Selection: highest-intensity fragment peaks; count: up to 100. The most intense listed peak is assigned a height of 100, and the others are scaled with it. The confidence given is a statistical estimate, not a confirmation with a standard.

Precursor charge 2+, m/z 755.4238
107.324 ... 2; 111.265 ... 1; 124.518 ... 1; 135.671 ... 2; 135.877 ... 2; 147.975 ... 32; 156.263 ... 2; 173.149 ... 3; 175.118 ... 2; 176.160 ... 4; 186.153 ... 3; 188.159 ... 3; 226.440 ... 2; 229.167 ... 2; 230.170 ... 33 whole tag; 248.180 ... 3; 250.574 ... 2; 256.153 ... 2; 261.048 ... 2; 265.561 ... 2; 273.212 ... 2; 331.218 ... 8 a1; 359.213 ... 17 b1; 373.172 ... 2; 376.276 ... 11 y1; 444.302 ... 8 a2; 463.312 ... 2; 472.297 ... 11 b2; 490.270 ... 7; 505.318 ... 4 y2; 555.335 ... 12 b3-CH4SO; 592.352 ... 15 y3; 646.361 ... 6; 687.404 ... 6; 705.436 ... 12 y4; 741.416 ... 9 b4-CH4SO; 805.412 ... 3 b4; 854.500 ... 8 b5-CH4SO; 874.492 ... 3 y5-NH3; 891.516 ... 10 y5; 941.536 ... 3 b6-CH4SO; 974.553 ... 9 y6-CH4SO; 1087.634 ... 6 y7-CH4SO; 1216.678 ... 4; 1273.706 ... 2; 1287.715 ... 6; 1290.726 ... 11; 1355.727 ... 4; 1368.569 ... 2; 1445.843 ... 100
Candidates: {"(tmt)-ELM(ox)WLSEK(tmt)": 0.99}
Mods: a TMT 6/10/11-plex tag on the N-terminus, oxidation on M3 and a TMT 6/10/11-plex tag on K8; Chemical formula: C63[13C]8H114N12[15N]2O19S; Calculated mass: 1508.8314 Da; Matched intensity: 45%; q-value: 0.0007; Protein: Plectin (PLEC, A0A8I3N0L9); Species: Canis lupus; Residues the ladder does not order: none

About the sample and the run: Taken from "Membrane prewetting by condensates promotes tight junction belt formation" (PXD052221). Origin (species): Canis lupus familiaris. Conditions of this sample: strain: MDCK-II. The digest was prepared with trypsin. MS instrument: Orbitrap Fusion Lumos.